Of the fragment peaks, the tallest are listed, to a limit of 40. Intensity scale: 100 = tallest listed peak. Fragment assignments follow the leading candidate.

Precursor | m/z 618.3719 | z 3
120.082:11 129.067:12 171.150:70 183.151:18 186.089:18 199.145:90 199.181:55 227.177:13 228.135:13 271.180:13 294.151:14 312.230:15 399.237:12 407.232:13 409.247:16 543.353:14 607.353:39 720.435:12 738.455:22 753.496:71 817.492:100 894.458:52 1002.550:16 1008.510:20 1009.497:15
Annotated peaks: 294.151 = y2 +M[+15.9949]K, 407.232 = y3 +L, 607.353 = y5 +SL, 720.435 = y6 +L, 817.492 = y7 +P, 409.247 = y7^2, 199.145 = b2 +VV, 312.230 = b3 +I, 738.455 = b9, 543.353 = y5-64, 753.496 = y7-64, 171.150 = a2, 129.067 = int(GA), 186.089 = int(GQ), 199.181 = int(IL-28), 227.177 = int(IL), 228.135 = int(GGI)
Top candidate: VVILGAAGGIGQPLSLLM[+15.9949]K
Estimated confidence: 0.99
Also possible: none
Modified residues: oxidation on M18 | Monoisotopic mass: 1852.0856 Da | Precursor mass error: +4.5 ppm | Explained intensity: 79% | Bond coverage: 8 of 18 | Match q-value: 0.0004 | Residues whose order the peaks leave open: L4-G9, I10-Q12, S15-L16, M18-K19

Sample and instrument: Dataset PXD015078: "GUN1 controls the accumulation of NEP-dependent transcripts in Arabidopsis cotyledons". The sample is from Arabidopsis thaliana. Experimental condition: strain: Col-0; genotype: wild type; material: seedlings (cotyledons); treatment: lincomycin; time: 6 days after sowing; extract: soluble protein fraction. The proteins underwent trypsin digestion. MS used: Q Exactive.